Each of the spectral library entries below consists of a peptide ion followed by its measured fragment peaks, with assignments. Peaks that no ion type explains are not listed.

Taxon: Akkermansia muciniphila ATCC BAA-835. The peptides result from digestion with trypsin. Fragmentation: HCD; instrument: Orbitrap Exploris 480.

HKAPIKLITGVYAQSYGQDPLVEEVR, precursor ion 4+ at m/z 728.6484
[
101.0709; 11 <immonium Q>
110.0712; 16 <immonium H>
136.0755; 64 <immonium Y>
175.1190; 13 <y1>
183.1490; 9 <int PI-CO>
186.0876; 8 <int GQ>
200.1394; 13 <int KA>
211.1442; 7 <int PI>
244.0930; 7 <int QD>
266.1610; 12 <b2>
274.1878; 9 <y2>
301.1141; 9 <int GQD>
337.1978; 6 <b3>
403.2312; 7 <y3>
421.2436; 30 <y7^2+>
451.3035; 6 <b8^2+>
464.1768; 5 <int YGQD>
532.2729; 29 <y4>
579.8723; 21 <b11^2+>
631.3417; 29 <y5>
661.4040; 21 <b12^2+>
696.9225; 19 <b13^2+>
744.4261; 14 <y6>
760.9521; 18 <b14^2+>
795.4645; 22 <b15-H2O^2+>
804.4705; 23 <b15^2+>
826.7794; 6 <y22^3+>
841.4784; 100 <y7>
876.9960; 5 <b16-H2O^2+>
956.5043; 31 <y8>
1036.0554; 10 <b19^2+>
1084.5601; 8 <y9>
1141.5876; 24 <y10>
1158.7401; 5 <b11>
]
Estimated probability: 99%

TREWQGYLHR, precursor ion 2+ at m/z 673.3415
[
110.0711; 9 <immonium H>
112.0871; 4 <immonium R-NH3>
136.0758; 7 <immonium Y>
157.1083; 4 <y1-H2O>
158.0923; 5 <y1-NH3>
159.0913; 14 <immonium W>
175.1187; 68 <y1>
241.1303; 4 <b2-NH3>
645.3475; 12 <y5>
664.3522; 100 <parent-H2O^2+>
773.4148; 5 <y6>
959.4931; 4 <y7>
1034.5135; 6 <b8>
1088.5278; 8 <y8>
1171.5729; 11 <b9>
]
Estimated probability: 99%

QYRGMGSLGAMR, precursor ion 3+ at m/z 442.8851
[
101.0708; 7 <a1>
104.0528; 7 <immonium M>
112.0871; 3 <immonium R-NH3>
136.0755; 92 <immonium Y>
158.0924; 5 <y1-NH3>
171.1129; 5 <int LG>
175.1189; 26 <y1>
242.1501; 5 <int LGA>
289.1321; 6 <y2-NH3>
306.1594; 8 <y2>
338.1523; 4 <b6-H2O^2+>
377.1969; 10 <y3>
381.6719; 6 <b7-H2O^2+>
417.1935; 4 <y4-NH3>
434.2177; 100 <y4>
436.8816; 32 <parent-H2O^3+>
488.2247; 9 <b4-NH3>
518.2644; 4 <y10^2+>
547.3028; 17 <y5>
591.2758; 4 <y11-NH3^2+>
599.7921; 13 <y11^2+>
619.2654; 6 <b5-NH3>
634.3376; 5 <y6>
676.2870; 9 <b6-NH3>
691.3541; 8 <y7>
693.3140; 7 <b6>
762.3333; 11 <b7-H2O>
763.3225; 19 <b7-NH3>
780.3448; 17 <b7>
]
Estimated probability: 99%

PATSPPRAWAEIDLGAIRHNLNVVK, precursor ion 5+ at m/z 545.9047
[
102.0549; 11 <immonium E>
129.1021; 68 <y1-H2O>
141.1022; 13 <a2>
147.1127; 10 <y1>
159.0919; 8 <immonium W>
169.0970; 19 <b2>
246.1816; 8 <y2>
270.1425; 8 <b3>
357.1762; 10 <b4>
518.2737; 25 <b10^2+>
573.7875; 13 <b11-H2O^2+>
582.3553; 13 <y10^2+>
582.7891; 57 <b11^2+>
610.8649; 100 <y11^2+>
667.4068; 34 <y12^2+>
687.8464; 8 <b13-H2O^2+>
696.8475; 25 <b13^2+>
724.9197; 48 <y13^2+>
808.4066; 12 <b16-H2O^2+>
]
Estimated probability: 99%

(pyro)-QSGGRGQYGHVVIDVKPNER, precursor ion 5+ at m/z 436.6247
[
101.0708; 5 <immonium Q>
110.0712; 21 <immonium H>
171.0767; 8 <a2>
175.1186; 8 <y1>
181.0593; 3 <b2-H2O>
199.0717; 6 <b2>
258.1323; 17 <y4^2+>
322.1794; 9 <y5^2+>
371.7140; 21 <y6^2+>
418.2028; 7 <y3>
429.2279; 11 <y7^2+>
485.7689; 19 <y8^2+>
498.2364; 4 <y4-NH3>
515.2568; 100 <y4>
535.3025; 16 <y9^2+>
584.8361; 5 <y10^2+>
643.3528; 10 <y5>
857.4496; 8 <y7>
]
Estimated probability: 99%